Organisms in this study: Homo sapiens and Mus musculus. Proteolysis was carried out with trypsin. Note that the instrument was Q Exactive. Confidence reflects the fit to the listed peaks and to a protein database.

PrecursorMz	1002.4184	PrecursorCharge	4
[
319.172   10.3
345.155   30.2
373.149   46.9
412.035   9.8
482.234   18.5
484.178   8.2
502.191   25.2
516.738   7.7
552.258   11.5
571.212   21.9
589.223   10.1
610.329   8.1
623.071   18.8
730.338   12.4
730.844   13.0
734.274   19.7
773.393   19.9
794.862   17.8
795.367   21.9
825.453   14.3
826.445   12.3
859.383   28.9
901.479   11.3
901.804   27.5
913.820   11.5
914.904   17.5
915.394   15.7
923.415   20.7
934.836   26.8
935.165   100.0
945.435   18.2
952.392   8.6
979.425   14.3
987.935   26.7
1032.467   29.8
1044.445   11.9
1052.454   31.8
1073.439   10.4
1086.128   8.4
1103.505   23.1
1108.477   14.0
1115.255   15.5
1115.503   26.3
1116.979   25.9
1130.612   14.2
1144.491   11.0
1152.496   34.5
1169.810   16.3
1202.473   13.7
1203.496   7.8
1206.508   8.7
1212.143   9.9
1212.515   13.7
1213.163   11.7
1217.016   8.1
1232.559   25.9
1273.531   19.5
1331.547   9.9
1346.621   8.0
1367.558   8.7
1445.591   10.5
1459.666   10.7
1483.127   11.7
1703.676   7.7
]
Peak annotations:
* 319.172 = y3+ +SGR
* 482.234 = y4+ +Y
* 610.329 = y5+ +K
* 773.393 = y6+ +Y
* 945.435 = y8+ +GD
* 1032.467 = y9+ +S
* 516.738 = y9++
* 1103.505 = y10+ +A
* 552.258 = y10++
* 1232.559 = y11+ +E
* 1459.666 = y13+ +NL
* 730.338 = y13++
* 794.862 = y14++ +E
* 859.383 = y15++ +E
* 923.415 = y16++ +Q
* 987.935 = y17++ +E
* 1052.454 = y18++ +E
* 1116.979 = y19++ +E
* 1152.496 = y20++ +A
* 1217.016 = y21++ +E
* 1367.558 = y24++ +GDE
* 373.149 = b3+ +[Acetyl]-SGW
* 502.191 = b4+ +E
* 589.223 = b5+ +S
* 1144.491 = b9+
* 1273.531 = b10+ +E
* 1445.591 = b12+ +GD
* 1703.676 = b14+ +EE
* 914.904 = y16-NH3++
* 979.425 = y17-NH3++
* 484.178 = b4-H2O+
* 571.212 = b5-H2O+
* 734.274 = b6-H2O+
* 345.155 = a3+
* 730.844 = y13++ M+1
* 795.367 = y14++ M+1
Proposed sequence: [Acetyl]-SGWESYYKTEGDEEAEEEQEENLEASGDYKYSGR [highly likely, 85%] / none of these [less likely, 15%]
Chemical formula: C170H240N42O71; Calculated mass: 4005.6461 Da; Backbone bonds with an ion: 23 of 33; Protein match: X-ray repair cross-complementing protein 6 (XRCC6, P12956); Taxon: Homo sapiens; Observed mass: 4005.644 Da